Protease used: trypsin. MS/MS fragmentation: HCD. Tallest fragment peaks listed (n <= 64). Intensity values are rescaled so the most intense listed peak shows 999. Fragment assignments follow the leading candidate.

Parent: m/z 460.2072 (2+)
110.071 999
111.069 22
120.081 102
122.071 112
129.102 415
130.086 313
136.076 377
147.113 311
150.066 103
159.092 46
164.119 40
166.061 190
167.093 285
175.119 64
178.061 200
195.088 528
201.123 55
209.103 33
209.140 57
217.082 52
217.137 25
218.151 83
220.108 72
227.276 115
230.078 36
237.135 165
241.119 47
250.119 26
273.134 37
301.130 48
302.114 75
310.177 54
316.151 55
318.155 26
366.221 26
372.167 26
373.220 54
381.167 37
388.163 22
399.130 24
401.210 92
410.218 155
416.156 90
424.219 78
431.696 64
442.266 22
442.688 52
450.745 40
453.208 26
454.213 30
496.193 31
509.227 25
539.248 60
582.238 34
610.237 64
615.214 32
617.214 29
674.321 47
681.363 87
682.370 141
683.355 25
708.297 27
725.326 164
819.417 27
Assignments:
  147.113 y1
  310.177 y2
  424.219 y3
  539.248 y4
  725.326 y5
  431.696 y6^2
  195.088 b2
  381.167 b3
  496.193 b4
  610.237 b5
  129.102 y1-H2O
  130.086 y1-NH3
  708.297 y5-NH3
  167.093 a2
  582.238 a5
  230.078 internal DN
  302.114 internal WD
  416.156 internal WDN
  110.071 H immonium
  136.076 Y immonium
  159.092 W immonium
Possible identities:
1. GHWDNYK [almost certain, 99%]
Chemical formula: C42H54N12O12
Calculated monoisotopic mass: 918.3984 Da
Matched intensity: 60%
Bonds covered: 6 of 6
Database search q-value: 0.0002
Measured neutral mass: 918.400 Da
Specificity: one end was not made by the enzyme